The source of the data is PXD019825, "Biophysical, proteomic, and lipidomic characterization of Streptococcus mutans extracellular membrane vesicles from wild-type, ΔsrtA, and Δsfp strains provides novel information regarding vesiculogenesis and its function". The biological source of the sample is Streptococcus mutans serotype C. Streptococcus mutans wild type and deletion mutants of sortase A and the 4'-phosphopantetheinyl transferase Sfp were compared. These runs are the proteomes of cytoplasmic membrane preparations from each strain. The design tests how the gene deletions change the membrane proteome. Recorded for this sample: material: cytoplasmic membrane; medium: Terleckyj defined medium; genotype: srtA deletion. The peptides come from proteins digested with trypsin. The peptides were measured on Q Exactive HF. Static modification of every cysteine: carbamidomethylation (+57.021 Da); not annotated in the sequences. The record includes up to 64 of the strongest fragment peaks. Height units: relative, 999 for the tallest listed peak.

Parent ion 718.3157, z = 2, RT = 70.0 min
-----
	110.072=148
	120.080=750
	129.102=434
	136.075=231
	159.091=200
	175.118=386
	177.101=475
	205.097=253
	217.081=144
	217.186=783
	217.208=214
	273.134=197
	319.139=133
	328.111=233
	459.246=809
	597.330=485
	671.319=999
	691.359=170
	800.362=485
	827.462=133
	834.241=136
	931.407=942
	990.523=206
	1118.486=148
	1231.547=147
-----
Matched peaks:
175.118: y1
459.246: y3
671.319: y5
800.362: y6
931.407: y7
205.097: b2
319.139: b3
177.101: a2
110.072: imm. H
120.080: imm. F
159.091: imm. W
Candidate peptides:
* GFNWMEPDHFR - almost certain, 99%
PTMs: none
Calculated monoisotopic mass: 1434.6139 Da
Mass error: +2.0 ppm
Intensity explained: 60%
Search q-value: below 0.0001
Measured neutral mass: 1434.617 Da
Residues the ladder does not order: G1-F2, P7-D8, H9-F10